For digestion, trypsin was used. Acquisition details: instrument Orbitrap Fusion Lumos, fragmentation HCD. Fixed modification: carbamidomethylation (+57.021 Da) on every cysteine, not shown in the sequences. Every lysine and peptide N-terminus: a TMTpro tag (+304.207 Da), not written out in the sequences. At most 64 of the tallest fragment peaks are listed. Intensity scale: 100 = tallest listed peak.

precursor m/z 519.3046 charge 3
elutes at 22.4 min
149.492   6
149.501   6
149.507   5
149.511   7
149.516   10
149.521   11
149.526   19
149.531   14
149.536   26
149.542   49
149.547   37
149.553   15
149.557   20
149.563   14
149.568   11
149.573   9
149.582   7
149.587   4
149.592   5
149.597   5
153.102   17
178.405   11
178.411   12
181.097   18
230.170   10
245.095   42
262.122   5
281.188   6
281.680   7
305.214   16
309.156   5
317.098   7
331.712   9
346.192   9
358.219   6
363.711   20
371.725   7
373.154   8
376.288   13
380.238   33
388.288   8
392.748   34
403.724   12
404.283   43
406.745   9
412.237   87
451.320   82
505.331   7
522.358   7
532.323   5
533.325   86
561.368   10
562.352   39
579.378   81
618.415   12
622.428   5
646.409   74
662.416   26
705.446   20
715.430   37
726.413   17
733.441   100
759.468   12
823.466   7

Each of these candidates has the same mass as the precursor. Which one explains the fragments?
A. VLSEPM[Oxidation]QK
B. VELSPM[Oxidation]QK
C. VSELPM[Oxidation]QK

B fits best.

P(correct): 0.99
Fragment annotation:
245.095	int(PM[Oxidation])
281.680	y2-NH3++
305.214	tag ion
331.712	y3-CH4SO++
363.711	y3++
373.154	int(PM[Oxidation]Q)
376.288	a1
380.238	y4-CH4SO++
403.724	y4-NH3++
404.283	b1
412.237	y4++
451.320	y1
505.331	a2
533.325	b2
561.368	y2-H2O
562.352	y2-NH3
579.378	y2
618.415	a3
646.409	b3
662.416	y3-CH4SO
705.446	a4
715.430	b4-H2O
726.413	y3
733.441	b4
759.468	y4-CH4SO
823.466	y4